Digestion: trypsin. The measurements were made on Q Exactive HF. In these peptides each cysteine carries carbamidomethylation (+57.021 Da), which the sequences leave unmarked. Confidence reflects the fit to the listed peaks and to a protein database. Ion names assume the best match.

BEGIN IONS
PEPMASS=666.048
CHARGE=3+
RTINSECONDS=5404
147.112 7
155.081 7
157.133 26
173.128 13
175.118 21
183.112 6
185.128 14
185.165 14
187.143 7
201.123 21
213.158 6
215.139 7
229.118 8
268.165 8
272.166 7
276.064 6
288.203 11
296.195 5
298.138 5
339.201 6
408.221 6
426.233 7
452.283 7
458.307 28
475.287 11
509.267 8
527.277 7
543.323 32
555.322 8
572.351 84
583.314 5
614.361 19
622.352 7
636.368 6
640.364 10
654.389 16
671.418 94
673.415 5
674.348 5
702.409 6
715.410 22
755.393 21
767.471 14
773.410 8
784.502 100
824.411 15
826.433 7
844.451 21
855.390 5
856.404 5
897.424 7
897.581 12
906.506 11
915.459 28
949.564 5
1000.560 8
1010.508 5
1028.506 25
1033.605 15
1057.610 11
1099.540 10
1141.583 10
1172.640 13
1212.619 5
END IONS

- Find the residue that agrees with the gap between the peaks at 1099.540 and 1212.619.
  The step is 113.079; leucine or isoleucine (L/I) has residue mass 113.084 and matches it.

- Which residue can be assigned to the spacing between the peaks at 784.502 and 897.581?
  The step is 113.079; leucine or isoleucine (L/I) has residue mass 113.084 and matches it.

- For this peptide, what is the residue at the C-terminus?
  Arginine, R.

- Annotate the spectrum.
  {"y1": 175.118, "y2": 288.203, "y4": 458.307, "y5": 572.351, "y6": 671.418, "y7": 784.502, "y8": 897.581, "y9": 1057.610, "y10": 1172.640, "y17++": 906.506, "b2": 185.128, "b4": 339.201, "b5": 452.283, "b11": 1099.540, "b12": 1212.619, "y5-NH3": 555.322, "y6-NH3": 654.389, "y7-NH3": 767.471, "a2": 157.133, "int. PG": 155.081, "int. LV-CO": 185.165, "int. TI-CO": 187.143, "int. ID-CO": 201.123, "int. LV": 213.158, "int. TI": 215.139, "int. ID": 229.118, "int. LPG": 268.165, "int. DC": 276.064, "int. PGLGT": 426.233, "int. PGLGTT": 527.277}

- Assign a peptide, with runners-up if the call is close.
  ALPGLGTTIDCILVNGILR
Certainty: 99%
Another precursor seems to contribute: QLALEVIVTLAETAPATVR, charge 3, m/z 665.72; its peaks: y5 543.323, y6 614.361, y7 715.410, y8 844.451